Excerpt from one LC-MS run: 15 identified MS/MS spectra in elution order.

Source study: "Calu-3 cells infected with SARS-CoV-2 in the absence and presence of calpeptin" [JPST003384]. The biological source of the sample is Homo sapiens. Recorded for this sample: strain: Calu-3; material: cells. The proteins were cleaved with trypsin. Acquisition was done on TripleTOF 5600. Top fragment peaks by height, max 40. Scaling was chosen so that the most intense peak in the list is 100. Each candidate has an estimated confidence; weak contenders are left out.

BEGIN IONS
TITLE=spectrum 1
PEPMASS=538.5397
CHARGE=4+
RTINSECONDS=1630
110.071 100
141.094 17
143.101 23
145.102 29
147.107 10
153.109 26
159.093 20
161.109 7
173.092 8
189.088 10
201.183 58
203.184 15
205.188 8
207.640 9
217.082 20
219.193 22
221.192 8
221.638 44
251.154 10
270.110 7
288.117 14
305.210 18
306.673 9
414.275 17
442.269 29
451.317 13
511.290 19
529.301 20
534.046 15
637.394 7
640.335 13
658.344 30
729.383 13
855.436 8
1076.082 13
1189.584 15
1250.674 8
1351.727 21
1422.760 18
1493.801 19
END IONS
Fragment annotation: {"451.317": "y1 +K[iTRAQ8plex]", "637.394": "y2 +W", "1250.674": "y7", "1351.727": "y8 +T", "1422.760": "y9 +A", "1493.801": "y10 +A", "855.436": "y12²⁺ +SE", "442.269": "b1 +[iTRAQ8plex]-H", "221.638": "b1²⁺", "529.301": "b2 +S", "658.344": "b3 +E", "729.383": "b4 +A", "511.290": "b2-H2O", "640.335": "b3-H2O", "414.275": "a1", "173.092": "internal AT", "189.088": "internal SE-CO", "217.082": "internal SE", "270.110": "internal SEA-H2O", "288.117": "internal SEA", "110.071": "immonium H", "159.093": "immonium W", "305.210": "cleaved tag"}
Putative peptide: [iTRAQ8plex]-HSEAATAQREEWK[iTRAQ8plex] (prob. 99%)
PTMs: an iTRAQ 8-plex tag on the N-terminus and an iTRAQ 8-plex tag on K13
Molecular formula: C79[13C]14H147N27[15N]2O29
Theoretical neutral mass: 2150.1330 Da
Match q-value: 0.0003
Organism: Homo sapiens
Neutral mass: 2150.130 Da

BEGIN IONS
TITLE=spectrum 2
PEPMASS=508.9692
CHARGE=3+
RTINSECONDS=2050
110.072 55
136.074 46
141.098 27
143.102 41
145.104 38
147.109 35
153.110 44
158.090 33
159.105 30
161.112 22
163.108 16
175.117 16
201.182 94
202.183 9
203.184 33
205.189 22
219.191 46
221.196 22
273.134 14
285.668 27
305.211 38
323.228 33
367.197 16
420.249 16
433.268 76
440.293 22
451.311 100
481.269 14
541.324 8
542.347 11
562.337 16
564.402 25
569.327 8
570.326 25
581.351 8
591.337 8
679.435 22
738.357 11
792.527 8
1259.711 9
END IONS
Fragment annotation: {"451.311": "y1 +K[iTRAQ8plex]", "564.402": "y2 +L", "679.435": "y3 +D", "792.527": "y4 +I", "433.268": "b1 +[iTRAQ8plex]-Q", "570.326": "b2 +H", "285.668": "b2²⁺", "367.197": "b3²⁺ +Y", "110.072": "immonium H", "136.074": "immonium Y", "305.211": "cleaved tag"}
Putative peptide: [iTRAQ8plex]-QHYIDLK[iTRAQ8plex] (prob. 99%)
PTMs: an iTRAQ 8-plex tag on the N-terminus and an iTRAQ 8-plex tag on K7
Molecular formula: C56[13C]14H113N17[15N]2O18
Theoretical neutral mass: 1523.8921 Da
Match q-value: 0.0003
Neutral mass: 1523.886 Da

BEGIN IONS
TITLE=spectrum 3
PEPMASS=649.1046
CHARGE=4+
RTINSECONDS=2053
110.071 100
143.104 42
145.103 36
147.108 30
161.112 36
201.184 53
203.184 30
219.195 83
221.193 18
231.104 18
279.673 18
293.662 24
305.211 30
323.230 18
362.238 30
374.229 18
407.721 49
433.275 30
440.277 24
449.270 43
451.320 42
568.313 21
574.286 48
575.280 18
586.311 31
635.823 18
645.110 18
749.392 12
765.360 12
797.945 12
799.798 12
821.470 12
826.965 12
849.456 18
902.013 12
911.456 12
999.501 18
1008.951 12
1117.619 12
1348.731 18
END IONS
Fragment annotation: {"574.286": "y5", "797.945": "y12²⁺", "362.238": "b1 +[iTRAQ8plex]-G", "449.270": "b2 +S", "293.662": "b3²⁺ +H", "407.721": "b5²⁺ +LD", "999.501": "b7 +QG", "635.823": "b10²⁺ +EAA", "568.313": "b3-H2O", "110.071": "immonium H", "305.211": "cleaved tag"}
Putative peptide: [iTRAQ8plex]-GSHLDQGEAAVAFK[iTRAQ8plex]PTSNR (prob. 90%)
PTMs: an iTRAQ 8-plex tag on the N-terminus and an iTRAQ 8-plex tag on K14
Molecular formula: C98[13C]14H181N33[15N]2O35
Theoretical neutral mass: 2592.3870 Da
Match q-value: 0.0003
Organism: Homo sapiens
Neutral mass: 2592.389 Da

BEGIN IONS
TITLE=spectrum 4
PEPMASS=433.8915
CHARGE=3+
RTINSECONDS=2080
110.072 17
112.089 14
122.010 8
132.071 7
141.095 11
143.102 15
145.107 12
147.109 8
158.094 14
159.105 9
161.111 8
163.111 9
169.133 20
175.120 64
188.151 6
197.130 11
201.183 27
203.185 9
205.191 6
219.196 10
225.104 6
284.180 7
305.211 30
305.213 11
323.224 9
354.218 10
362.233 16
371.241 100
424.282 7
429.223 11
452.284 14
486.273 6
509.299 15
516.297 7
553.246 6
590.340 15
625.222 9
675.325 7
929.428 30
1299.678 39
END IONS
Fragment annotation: {"175.120": "y1 +R", "371.241": "y3 +PV", "486.273": "y4 +D", "452.284": "b1 +[iTRAQ8plex]-F", "509.299": "b2 +G", "929.428": "b5 +C[Methylthio]RD", "158.094": "y1-NH3", "354.218": "y3-NH3", "424.282": "a1", "169.133": "internal PV-CO", "197.130": "internal PV", "112.089": "immonium R-NH3", "305.213": "cleaved tag"}
Putative peptide: [iTRAQ8plex]-FGC[Methylthio]RDPVR (prob. 99%)
PTMs: an iTRAQ 8-plex tag on the N-terminus and methylthio (MMTS) blocking on C3
Molecular formula: C48[13C]7H90N17[15N]O14S2
Theoretical neutral mass: 1298.6531 Da
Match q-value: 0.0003
Neutral mass: 1298.653 Da

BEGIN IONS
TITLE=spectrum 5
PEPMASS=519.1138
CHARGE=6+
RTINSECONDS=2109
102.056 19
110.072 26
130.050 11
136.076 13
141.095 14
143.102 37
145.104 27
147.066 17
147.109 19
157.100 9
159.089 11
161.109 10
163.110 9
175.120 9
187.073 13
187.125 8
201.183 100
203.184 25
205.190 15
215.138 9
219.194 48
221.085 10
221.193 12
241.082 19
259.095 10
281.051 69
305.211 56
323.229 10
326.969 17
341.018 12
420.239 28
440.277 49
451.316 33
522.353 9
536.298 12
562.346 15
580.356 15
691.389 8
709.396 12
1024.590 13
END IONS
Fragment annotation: {"451.316": "y1 +K[iTRAQ8plex]", "580.356": "y2 +E", "709.396": "y3 +E", "420.239": "b1 +[iTRAQ8plex]-D", "1024.590": "b4 +K[iTRAQ8plex]GD", "562.346": "y2-H2O", "691.389": "y3-H2O", "102.056": "immonium E", "305.211": "cleaved tag"}
Putative peptide: [iTRAQ8plex]-DK[iTRAQ8plex]GDEEEEGEEK[iTRAQ8plex]LEEK[iTRAQ8plex] (prob. 90%)
PTMs: an iTRAQ 8-plex tag on the N-terminus, an iTRAQ 8-plex tag on K2, an iTRAQ 8-plex tag on K12 and an iTRAQ 8-plex tag on K16
Molecular formula: C104[13C]28H217N31[15N]4O49
Theoretical neutral mass: 3108.6385 Da
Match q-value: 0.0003
Organism: Homo sapiens
Neutral mass: 3108.639 Da

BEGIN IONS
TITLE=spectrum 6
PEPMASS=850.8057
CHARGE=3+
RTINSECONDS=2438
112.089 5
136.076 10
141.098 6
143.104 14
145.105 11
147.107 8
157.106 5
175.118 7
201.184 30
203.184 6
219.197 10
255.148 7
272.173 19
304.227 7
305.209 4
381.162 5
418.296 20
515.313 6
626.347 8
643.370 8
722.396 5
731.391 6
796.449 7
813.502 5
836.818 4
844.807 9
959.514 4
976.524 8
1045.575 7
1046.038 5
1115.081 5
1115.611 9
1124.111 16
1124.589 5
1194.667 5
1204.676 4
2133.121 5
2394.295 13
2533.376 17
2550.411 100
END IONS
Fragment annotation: {"175.118": "y1 +R", "272.173": "y2 +P", "515.313": "y4 +SR", "643.370": "y6 +GA", "976.524": "y9 +YGL", "2133.121": "y22", "418.296": "b1 +[iTRAQ8plex]-L", "731.391": "b13²⁺", "255.148": "y2-NH3", "626.347": "y6-NH3", "796.449": "y8-NH3", "959.514": "y9-NH3", "722.396": "b13-H2O²⁺", "844.807": "precursor-H2O³⁺", "2550.411": "precursor", "136.076": "immonium Y"}
Putative peptide: [iTRAQ8plex]-LSSARPGGLGSSSLYGLGASRPR (prob. 90%)
PTMs: an iTRAQ 8-plex tag on the N-terminus
Molecular formula: C102[13C]7H184N35[15N]O34
Theoretical neutral mass: 2549.3981 Da
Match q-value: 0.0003
Organism: Homo sapiens
Neutral mass: 2549.395 Da

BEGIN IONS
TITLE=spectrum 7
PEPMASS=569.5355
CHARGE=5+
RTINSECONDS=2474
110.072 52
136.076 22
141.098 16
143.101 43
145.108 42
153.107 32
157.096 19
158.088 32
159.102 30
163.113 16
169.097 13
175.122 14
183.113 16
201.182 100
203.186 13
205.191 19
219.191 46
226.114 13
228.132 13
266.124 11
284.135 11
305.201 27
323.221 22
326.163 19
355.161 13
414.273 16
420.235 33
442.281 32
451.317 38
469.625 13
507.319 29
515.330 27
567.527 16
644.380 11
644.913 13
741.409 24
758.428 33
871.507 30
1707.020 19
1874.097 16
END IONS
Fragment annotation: {"175.122": "y1 +R", "515.330": "y4 +NLL", "644.380": "y5 +E", "758.428": "y6 +N", "871.507": "y7 +L", "442.281": "b1 +[iTRAQ8plex]-H", "469.625": "b7³⁺", "507.319": "b8³⁺ +L", "1874.097": "b11 +PQE", "414.273": "a1", "110.072": "immonium H"}
Putative peptide: [iTRAQ8plex]-HPIK[iTRAQ8plex]HQGLPQEVLNENLLR (prob. 90%)
PTMs: an iTRAQ 8-plex tag on the N-terminus and an iTRAQ 8-plex tag on K4
Molecular formula: C113[13C]14H211N37[15N]2O34
Theoretical neutral mass: 2842.6391 Da
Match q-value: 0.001
Organism: Bos taurus
Neutral mass: 2842.641 Da

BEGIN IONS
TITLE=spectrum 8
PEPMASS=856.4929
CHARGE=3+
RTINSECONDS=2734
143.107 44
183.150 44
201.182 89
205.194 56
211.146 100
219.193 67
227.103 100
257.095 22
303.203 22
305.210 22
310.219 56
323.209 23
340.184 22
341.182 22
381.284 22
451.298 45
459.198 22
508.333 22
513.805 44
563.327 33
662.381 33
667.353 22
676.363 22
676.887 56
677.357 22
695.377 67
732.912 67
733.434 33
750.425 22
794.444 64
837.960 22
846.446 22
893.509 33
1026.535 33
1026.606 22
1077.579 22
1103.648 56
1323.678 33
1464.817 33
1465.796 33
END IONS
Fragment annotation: {"695.377": "y3 +EDK[iTRAQ8plex]", "794.444": "y4 +V", "893.509": "y5 +V", "1103.648": "y7 +PL", "1026.535": "b6", "563.327": "b7²⁺ +V", "676.363": "b9²⁺ +PE", "1464.817": "b10 +L", "732.912": "b10²⁺", "837.960": "b12²⁺ +PL", "667.353": "b9-H2O²⁺", "340.184": "internal PEL", "305.210": "cleaved tag"}
Putative peptide: [iTRAQ8plex]-GHRIEEVPELPLVVEDK[iTRAQ8plex] (prob. 90%)
PTMs: an iTRAQ 8-plex tag on the N-terminus and an iTRAQ 8-plex tag on K17
Molecular formula: C101[13C]14H191N29[15N]2O34
Theoretical neutral mass: 2566.4580 Da
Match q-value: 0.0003
Organism: Homo sapiens
Neutral mass: 2566.457 Da

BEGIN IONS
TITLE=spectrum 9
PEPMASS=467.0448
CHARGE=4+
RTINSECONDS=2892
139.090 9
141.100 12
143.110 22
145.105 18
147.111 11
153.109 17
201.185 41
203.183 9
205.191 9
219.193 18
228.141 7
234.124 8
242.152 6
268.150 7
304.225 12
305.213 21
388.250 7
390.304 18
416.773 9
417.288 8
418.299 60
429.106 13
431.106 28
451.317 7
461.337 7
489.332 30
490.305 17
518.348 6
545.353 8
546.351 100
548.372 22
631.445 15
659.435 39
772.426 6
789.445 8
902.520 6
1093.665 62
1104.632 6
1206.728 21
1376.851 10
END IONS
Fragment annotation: {"451.317": "y1 +K[iTRAQ8plex]", "548.372": "y2 +P", "416.773": "y4²⁺ +QR", "490.305": "y5²⁺ +F", "1206.728": "y7 +IN", "1376.851": "y9 +GI", "418.299": "b1 +[iTRAQ8plex]-L", "489.332": "b2 +A", "546.351": "b3 +G", "659.435": "b4 +I", "390.304": "a1", "461.337": "a2", "631.445": "a4", "242.152": "internal AGI", "305.213": "cleaved tag"}
Putative peptide: [iTRAQ8plex]-LAGIINFQRPK[iTRAQ8plex] (prob. 99%)
PTMs: an iTRAQ 8-plex tag on the N-terminus and an iTRAQ 8-plex tag on K11
Molecular formula: C72[13C]14H145N23[15N]2O20
Theoretical neutral mass: 1864.1508 Da
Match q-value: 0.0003
Organism: Homo sapiens
Neutral mass: 1864.150 Da

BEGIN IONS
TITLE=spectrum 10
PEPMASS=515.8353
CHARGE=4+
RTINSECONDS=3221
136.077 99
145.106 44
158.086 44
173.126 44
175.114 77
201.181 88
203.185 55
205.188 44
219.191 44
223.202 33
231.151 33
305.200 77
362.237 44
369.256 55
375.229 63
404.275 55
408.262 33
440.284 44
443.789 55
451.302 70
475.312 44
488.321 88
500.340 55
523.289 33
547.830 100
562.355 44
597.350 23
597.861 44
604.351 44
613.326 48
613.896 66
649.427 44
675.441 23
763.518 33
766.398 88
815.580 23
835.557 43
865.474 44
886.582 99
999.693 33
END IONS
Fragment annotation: {"886.582": "b6", "443.789": "b6²⁺", "500.340": "b7²⁺ +L", "613.896": "b9²⁺ +IN", "649.427": "b10²⁺ +A", "562.355": "y2-NH3", "675.441": "y3-NH3"}
Putative peptide: [iTRAQ8plex]-RLAAVALINAAIQK[iTRAQ8plex] (prob. 90%)
PTMs: an iTRAQ 8-plex tag on the N-terminus and an iTRAQ 8-plex tag on K14
Molecular formula: C79[13C]14H166N26[15N]2O23
Theoretical neutral mass: 2059.3091 Da
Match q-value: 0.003
Organism: Homo sapiens
Neutral mass: 2059.312 Da

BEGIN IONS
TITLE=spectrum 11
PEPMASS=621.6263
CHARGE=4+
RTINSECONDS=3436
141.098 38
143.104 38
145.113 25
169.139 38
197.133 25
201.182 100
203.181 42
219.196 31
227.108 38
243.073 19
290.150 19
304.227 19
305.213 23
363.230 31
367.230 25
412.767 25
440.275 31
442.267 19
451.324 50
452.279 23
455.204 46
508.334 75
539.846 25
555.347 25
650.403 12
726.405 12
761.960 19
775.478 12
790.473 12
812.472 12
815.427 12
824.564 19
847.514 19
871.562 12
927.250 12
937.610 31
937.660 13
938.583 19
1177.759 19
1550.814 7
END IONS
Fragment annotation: {"451.324": "y1 +K[iTRAQ8plex]", "508.334": "y2 +G", "442.267": "b1 +[iTRAQ8plex]-H", "555.347": "b2 +I", "363.230": "b4²⁺ +VA", "412.767": "b5²⁺ +V", "937.610": "b6 +L"}
Putative peptide: [iTRAQ8plex]-HIVAVLPEIDPVLFQGK[iTRAQ8plex] (prob. 90%)
PTMs: an iTRAQ 8-plex tag on the N-terminus and an iTRAQ 8-plex tag on K17
Molecular formula: C103[13C]14H191N27[15N]2O29
Theoretical neutral mass: 2482.4773 Da
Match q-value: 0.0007
Organism: Homo sapiens
Neutral mass: 2482.476 Da

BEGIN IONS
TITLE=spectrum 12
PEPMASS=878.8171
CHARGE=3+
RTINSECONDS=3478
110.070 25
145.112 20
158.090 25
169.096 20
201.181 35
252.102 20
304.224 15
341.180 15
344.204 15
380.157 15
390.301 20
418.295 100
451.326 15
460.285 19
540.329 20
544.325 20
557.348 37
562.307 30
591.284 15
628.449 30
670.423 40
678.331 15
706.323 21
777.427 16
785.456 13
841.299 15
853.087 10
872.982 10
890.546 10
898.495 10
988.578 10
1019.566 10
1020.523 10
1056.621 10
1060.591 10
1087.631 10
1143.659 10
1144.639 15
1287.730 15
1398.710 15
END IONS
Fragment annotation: {"460.285": "y4", "557.348": "y5 +P", "670.423": "y6 +L", "785.456": "y7 +D", "1056.621": "y10 +GTL", "1143.659": "y11 +S", "1087.631": "b7", "544.325": "b7²⁺", "1287.730": "b9 +AE", "158.090": "y1-NH3"}
Putative peptide: [iTRAQ8plex]-AAREELLAEFGSGTLDLPALTR (prob. 90%)
PTMs: an iTRAQ 8-plex tag on the N-terminus
Molecular formula: C109[13C]7H192N31[15N]O37
Theoretical neutral mass: 2633.4331 Da
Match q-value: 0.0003
Organism: Homo sapiens
Neutral mass: 2633.429 Da

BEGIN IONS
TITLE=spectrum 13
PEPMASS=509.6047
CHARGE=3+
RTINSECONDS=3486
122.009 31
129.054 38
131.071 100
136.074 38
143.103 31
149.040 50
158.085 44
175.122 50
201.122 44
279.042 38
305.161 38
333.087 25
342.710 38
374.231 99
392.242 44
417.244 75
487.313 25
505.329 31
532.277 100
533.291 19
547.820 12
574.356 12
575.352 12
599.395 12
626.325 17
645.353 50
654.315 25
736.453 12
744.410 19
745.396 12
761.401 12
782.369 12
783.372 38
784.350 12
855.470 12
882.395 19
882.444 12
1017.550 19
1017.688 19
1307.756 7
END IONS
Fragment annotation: {"175.122": "y1 +R", "417.244": "y3 +LE", "532.277": "y4 +D", "645.353": "y5 +L", "744.410": "y6 +V", "392.242": "b1 +[iTRAQ8plex]-S", "505.329": "b2 +I", "654.315": "b3 +C[Methylthio]", "783.372": "b4 +E", "882.444": "b5 +V", "855.470": "y7-H2O", "487.313": "b2-H2O", "626.325": "a3"}
Putative peptide: [iTRAQ8plex]-SIC[Methylthio]EVLDLER (prob. 90%)
PTMs: an iTRAQ 8-plex tag on the N-terminus and methylthio (MMTS) blocking on C3
Molecular formula: C57[13C]7H111N16[15N]O21S2
Theoretical neutral mass: 1525.7787 Da
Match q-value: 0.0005
Organism: Homo sapiens
Neutral mass: 1525.792 Da

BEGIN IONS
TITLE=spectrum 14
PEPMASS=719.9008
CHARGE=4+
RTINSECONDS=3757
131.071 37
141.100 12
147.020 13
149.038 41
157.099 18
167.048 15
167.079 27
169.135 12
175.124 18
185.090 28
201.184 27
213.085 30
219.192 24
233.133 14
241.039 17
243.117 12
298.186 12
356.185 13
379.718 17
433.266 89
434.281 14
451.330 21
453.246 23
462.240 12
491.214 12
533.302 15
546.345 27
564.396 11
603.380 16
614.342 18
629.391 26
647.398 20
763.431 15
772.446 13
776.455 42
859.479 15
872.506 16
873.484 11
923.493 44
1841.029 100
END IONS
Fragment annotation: {"772.446": "y14²⁺", "872.506": "y16²⁺ +SI", "1841.029": "y17 +P", "614.342": "y17³⁺", "433.266": "b1 +[iTRAQ8plex]-Q", "546.345": "b2 +L", "647.398": "b3 +T", "776.455": "b4 +E", "923.493": "b5 +M[Oxidation]", "763.431": "y14-H2O²⁺", "629.391": "b3-H2O"}
Putative peptide: [iTRAQ8plex]-QLTEM[Oxidation]LPSILNQLGADSLTSLRR (prob. 90%)
PTMs: an iTRAQ 8-plex tag on the N-terminus and oxidation on M5
Molecular formula: C116[13C]7H214N35[15N]O40S
Theoretical neutral mass: 2875.5744 Da
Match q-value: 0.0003
Organism: Homo sapiens
Neutral mass: 2875.574 Da

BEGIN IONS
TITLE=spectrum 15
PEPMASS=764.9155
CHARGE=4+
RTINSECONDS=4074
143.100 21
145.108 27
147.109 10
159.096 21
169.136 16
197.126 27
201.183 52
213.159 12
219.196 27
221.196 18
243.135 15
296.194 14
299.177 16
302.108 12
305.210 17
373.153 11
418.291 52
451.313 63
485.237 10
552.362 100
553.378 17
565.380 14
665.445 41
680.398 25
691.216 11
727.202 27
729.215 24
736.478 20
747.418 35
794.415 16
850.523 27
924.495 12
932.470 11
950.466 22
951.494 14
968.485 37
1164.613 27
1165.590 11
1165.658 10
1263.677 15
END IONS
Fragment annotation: {"451.313": "y1 +K[iTRAQ8plex]", "552.362": "y2 +T", "665.445": "y3 +I", "736.478": "y4 +A", "850.523": "y5 +N", "418.291": "b1 +[iTRAQ8plex]-L", "968.485": "b6", "1164.613": "b8 +PV", "1263.677": "b9 +V", "950.466": "b6-H2O", "296.194": "internal PVV", "305.210": "cleaved tag"}
Putative peptide: [iTRAQ8plex]-LFNDSSPVVLEESWDALNAITK[iTRAQ8plex] (prob. 90%)
PTMs: an iTRAQ 8-plex tag on the N-terminus and an iTRAQ 8-plex tag on K22
Molecular formula: C124[13C]14H218N32[15N]2O43
Theoretical neutral mass: 3055.6327 Da
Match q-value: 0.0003
Organism: Homo sapiens
Neutral mass: 3055.633 Da